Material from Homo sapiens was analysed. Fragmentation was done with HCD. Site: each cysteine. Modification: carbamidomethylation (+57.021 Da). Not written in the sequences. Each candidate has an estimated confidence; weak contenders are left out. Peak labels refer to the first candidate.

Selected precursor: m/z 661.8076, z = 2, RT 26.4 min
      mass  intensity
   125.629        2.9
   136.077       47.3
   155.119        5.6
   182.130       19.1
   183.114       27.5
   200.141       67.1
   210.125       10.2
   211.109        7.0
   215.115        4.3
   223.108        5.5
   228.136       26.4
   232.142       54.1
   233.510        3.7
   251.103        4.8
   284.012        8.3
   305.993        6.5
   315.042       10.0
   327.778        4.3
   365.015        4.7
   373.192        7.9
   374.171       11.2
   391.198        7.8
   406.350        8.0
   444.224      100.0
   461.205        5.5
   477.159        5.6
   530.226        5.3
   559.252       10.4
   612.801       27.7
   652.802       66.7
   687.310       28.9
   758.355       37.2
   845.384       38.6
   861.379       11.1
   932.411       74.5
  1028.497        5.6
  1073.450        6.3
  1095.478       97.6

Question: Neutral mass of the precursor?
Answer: Computed: 1321.601 Da. Method: (m/z − 1.00728) × 2.

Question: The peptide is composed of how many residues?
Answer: Length: 12 residues.

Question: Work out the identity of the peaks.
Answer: 136.08: imm. Y; 200.14: a2; 210.13: b2-18; 211.11: b2-17; 215.12: y2-17; 223.11: internal YS-28; 228.14: b2; 232.14: y2; 251.10: internal YS; 373.19: b3-18; 374.17: b3-17; 391.20: b3; 444.22: y4; 461.21: b4-17; 559.25: y5; 652.80: precursor-18^2; 687.31: y6; 758.36: y7; 845.38: y8; 861.38: b8-18; 932.41: y9; 1095.48: y10

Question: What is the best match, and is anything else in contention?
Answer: QVYSSAQDPDGR [99%]